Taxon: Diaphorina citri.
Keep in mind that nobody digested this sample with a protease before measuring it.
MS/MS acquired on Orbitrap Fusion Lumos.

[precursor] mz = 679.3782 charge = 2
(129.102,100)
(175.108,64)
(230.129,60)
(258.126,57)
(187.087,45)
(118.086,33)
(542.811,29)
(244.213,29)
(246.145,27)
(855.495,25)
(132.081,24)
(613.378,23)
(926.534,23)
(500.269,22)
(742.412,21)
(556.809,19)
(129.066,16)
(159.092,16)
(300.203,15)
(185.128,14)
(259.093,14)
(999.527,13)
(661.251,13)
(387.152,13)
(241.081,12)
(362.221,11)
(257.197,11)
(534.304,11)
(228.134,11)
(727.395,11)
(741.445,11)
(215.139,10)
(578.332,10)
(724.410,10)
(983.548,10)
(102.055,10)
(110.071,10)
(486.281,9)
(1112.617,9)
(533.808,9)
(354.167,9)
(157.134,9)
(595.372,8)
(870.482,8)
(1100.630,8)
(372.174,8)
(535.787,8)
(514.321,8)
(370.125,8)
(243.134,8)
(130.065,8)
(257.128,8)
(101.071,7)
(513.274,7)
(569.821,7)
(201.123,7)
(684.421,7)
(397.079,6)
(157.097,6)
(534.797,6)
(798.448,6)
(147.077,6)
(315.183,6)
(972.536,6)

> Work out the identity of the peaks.
175.108 (y2); 230.129 (a2); 258.126 (b2); 118.086 (y1); 246.145 (y3); 613.378 (b5); 500.269 (b8(2+)); 556.809 (b9(2+)); 159.092 (imm. W); 999.527 (b8); 387.152 (int. QEE); 362.221 (b6-H2O(2+)); 228.134 (y3-H2O); 741.445 (b6); 724.410 (b6-NH3); 102.055 (imm. E); 1112.617 (b9); 354.167 (int. EEL-H2O); 595.372 (b5-H2O); 870.482 (b7); 1100.630 (y10); 372.174 (int. EEL); 514.321 (b4); 101.071 (imm. Q); 157.097 (y2-H2O); 972.536 (y9)

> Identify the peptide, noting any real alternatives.
AWKKVQEELAGV
Estimated confidence: 99%
Could also be: none